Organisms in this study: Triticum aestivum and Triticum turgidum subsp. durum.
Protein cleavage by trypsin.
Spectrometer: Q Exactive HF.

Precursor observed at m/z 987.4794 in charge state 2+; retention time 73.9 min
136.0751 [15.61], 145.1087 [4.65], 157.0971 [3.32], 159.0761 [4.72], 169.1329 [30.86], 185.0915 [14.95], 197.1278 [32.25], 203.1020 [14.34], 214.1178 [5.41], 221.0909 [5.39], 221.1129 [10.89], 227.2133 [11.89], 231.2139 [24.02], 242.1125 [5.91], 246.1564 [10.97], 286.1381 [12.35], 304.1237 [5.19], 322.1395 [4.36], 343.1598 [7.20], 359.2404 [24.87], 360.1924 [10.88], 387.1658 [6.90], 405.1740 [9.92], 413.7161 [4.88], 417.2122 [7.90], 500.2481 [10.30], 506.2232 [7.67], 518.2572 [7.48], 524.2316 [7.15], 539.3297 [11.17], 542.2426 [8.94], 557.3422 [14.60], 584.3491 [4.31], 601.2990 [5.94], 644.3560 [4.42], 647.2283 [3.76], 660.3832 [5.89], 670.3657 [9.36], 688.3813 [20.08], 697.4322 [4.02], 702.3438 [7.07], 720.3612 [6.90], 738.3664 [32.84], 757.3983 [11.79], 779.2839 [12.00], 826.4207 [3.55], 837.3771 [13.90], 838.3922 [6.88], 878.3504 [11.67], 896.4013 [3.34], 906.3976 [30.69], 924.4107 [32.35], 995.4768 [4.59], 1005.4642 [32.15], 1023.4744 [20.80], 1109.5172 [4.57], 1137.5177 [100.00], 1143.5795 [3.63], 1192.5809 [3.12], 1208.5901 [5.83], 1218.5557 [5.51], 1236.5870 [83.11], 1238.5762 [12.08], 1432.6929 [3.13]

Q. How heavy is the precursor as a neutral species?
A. 1972.944 Da [(m/z − 1.00728) × 2].

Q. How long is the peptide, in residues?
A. 17 amino acid residues.

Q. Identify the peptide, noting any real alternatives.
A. [+144.1021]-TLPTMC[+45.9877]SVNVPVYGTTT (prob. 99%)

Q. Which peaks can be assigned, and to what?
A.
1137.5177 → b9
1236.5870 → b10
738.3664 → y7
924.4107 → b7
197.1278 → internal-VP
1005.4642 → b8-H2O
169.1329 → internal-VP-CO
906.3976 → b7-H2O
359.2404 → b2
1023.4744 → b8
688.3813 → b5
136.0751 → imm Y
557.3422 → b4
203.1020 → y2-H2O
837.3771 → b6
539.3297 → b4-H2O
246.1564 → b1
221.1129 → y2
360.1924 → internal-PVY
670.3657 → b5-H2O
542.2426 → y5
417.2122 → internal-PVYG
518.2572 → internal-PVYGT
524.2316 → y5-H2O
720.3612 → y7-H2O
660.3832 → a5
1208.5901 → a10
214.1178 → internal-VN
221.0909 → internal-YG
159.0761 → internal-GT
145.1087 → tag ion
995.4768 → a8
322.1395 → internal-YGT

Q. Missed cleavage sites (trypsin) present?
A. None were missed.

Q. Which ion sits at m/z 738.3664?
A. The ion y7 gives the peak at m/z 738.3664; it corresponds to the last 7 residues (PVYGTTT), charge 1+.

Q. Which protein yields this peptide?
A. Low molecular weight glutenin subunit BP4-22 (GluB3-4, A0A2P1BXV0, Triticum turgidum), residues 321 to 337 (shared; other genes: 20).

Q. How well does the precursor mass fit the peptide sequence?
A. +0.6 ppm, based on a calculated m/z of 987.4788.